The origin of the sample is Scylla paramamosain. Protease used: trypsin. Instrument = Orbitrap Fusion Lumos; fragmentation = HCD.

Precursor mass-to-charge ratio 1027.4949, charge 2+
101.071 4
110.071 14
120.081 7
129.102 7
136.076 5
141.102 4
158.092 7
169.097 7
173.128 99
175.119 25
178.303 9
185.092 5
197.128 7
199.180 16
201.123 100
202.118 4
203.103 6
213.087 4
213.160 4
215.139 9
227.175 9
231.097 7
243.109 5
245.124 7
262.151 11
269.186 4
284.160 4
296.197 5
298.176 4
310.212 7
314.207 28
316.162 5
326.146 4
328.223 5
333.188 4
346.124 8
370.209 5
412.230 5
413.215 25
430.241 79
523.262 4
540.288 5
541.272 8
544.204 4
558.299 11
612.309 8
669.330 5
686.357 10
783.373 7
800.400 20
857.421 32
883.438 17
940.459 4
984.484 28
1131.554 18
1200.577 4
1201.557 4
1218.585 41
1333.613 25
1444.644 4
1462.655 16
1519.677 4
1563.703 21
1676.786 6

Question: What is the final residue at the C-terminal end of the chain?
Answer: Residue: arginine (R).

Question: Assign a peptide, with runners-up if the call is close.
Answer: TVLLTEDSFTM[Oxidation]NQQPASR (very high)

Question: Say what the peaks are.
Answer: 201.123: b2 | 173.128: a2 | 430.241: y4 | 1218.585: y11-CH4SO | 314.207: b3 | 984.484: y9-CH4SO | 1333.613: y12-CH4SO | 175.119: y1 | 413.215: y4-NH3 | 1563.703: y14-CH4SO | 800.400: y7 | 1131.554: y10-CH4SO | 883.438: y8-CH4SO | 199.180: internal-LL-CO | 1462.655: y13-CH4SO | 558.299: y5 | 262.151: y2 | 686.357: y6 | 227.175: internal-LL | 215.139: internal-LT | 346.124: internal-TED | 541.272: y5-NH3 | 231.097: internal-TE | 158.092: y1-NH3 | 245.124: y2-NH3 | 197.128: internal-LT-H2O | 120.081: F immonium | 783.373: y7-NH3 | 310.212: internal-LLT-H2O | 169.097: internal-PA | 1676.786: y15-CH4SO | 203.103: internal-TE-CO | 316.162: y3-NH3 | 540.288: y5-H2O | 296.197: b3-H2O | 669.330: y6-NH3 | 412.230: y4-H2O | 243.109: internal-NQ | 328.223: internal-LLT | 213.160: internal-VL | 101.071: Q immonium | 141.102: internal-PA-CO | 213.087: internal-TE-H2O | 333.188: y3

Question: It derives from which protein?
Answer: Basement membrane-specific heparan sulfate proteoglycan core protein (O3P69_003490, A0AAW0UMJ9), residues 871 to 888.

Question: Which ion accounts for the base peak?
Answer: At m/z 201.123: b2, corresponding to the first 2 residues (TV), charge 1+.